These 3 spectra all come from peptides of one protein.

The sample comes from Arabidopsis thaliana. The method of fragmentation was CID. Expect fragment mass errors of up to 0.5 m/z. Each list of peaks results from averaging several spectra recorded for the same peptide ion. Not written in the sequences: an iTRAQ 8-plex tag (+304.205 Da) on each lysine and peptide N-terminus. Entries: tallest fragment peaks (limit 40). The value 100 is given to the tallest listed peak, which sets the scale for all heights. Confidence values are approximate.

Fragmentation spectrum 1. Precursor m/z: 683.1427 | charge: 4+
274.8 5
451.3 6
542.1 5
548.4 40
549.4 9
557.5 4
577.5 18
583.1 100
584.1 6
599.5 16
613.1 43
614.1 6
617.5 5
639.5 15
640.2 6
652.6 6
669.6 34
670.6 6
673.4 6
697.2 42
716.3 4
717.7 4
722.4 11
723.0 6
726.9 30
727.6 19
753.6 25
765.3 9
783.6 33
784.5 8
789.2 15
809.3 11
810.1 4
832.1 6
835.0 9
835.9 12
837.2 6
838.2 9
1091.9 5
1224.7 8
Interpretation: EFAIDSDAALDLPSKPK - confident
Peak labels:
- y2 2+, 274.8
- y1, 451.3
- y2, 548.4
- y2 isotope, 549.4
- b8 2+, 577.5
- y5 2+, 583.1
- b9 2+, 613.1
- y12 3+, 617.5
- y6 2+, 639.5
- b3, 652.6
- b10 2+, 669.6
- y7 2+, 697.2
- b11 2+, 726.9
- y8 2+, 753.6
- b4, 765.3
- b12 2+, 783.6
- y9 2+, 789.2
- b13 2+, 832.1
- b15 2+, 1091.9
- b9, 1224.7

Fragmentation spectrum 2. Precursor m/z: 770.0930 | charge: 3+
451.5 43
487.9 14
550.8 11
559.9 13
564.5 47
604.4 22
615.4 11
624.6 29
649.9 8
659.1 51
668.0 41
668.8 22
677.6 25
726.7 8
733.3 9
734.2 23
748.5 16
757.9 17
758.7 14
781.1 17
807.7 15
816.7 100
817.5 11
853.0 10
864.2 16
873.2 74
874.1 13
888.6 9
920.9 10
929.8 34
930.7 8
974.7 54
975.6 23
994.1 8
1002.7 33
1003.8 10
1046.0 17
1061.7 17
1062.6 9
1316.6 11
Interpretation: GIEFHTEESPEAIIK - confident
Peak labels:
- y1, 451.5
- y6 2+, 487.9
- b7 2+, 559.9
- y2, 564.5
- b3, 604.4
- b8-H2O 2+, 615.4
- b8 2+, 624.6
- y14 3+, 649.9
- b9-H2O 2+, 659.1
- b9 2+, 668.0
- y3, 677.6
- y4, 748.5
- b11 2+, 781.1
- b12-H2O 2+, 807.7
- b12 2+, 816.7
- y12 2+, 853.0
- b13-H2O 2+, 864.2
- b13 2+, 873.2
- b5, 888.6
- b14 2+, 929.8
- y6, 974.7
- y6 isotope, 975.6
- y7, 1061.7
- y7 isotope, 1062.6

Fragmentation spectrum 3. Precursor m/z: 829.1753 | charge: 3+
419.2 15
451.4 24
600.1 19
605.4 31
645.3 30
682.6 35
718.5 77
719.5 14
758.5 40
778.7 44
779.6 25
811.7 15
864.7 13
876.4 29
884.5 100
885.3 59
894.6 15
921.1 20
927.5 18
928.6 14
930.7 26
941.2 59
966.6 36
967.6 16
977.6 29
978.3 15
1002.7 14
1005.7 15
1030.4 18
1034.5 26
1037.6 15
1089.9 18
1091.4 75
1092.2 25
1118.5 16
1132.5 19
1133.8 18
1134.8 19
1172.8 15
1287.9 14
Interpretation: NILIAVGGRPFIPDIPGK - confident
Peak labels:
- b1, 419.2
- y1, 451.4
- b9 2+, 600.1
- y3, 605.4
- b3, 645.3
- y4, 718.5
- y4 isotope, 719.5
- b4, 758.5
- b12 2+, 778.7
- y14 2+, 864.7
- b14 2+, 884.5
- y15 2+, 921.1
- b15 2+, 941.2
- y16 2+, 977.6
- y17 2+, 1034.5
- y9, 1287.9

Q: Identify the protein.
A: Glutathione reductase, chloroplastic (EMB2360, P42770).

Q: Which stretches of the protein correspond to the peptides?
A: NILIAVGGRPFIPDIPGK (227-244), EFAIDSDAALDLPSKPK (245-261), GIEFHTEESPEAIIK (315-329).

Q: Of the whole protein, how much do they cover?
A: 9%, that is 50 of 565 residues.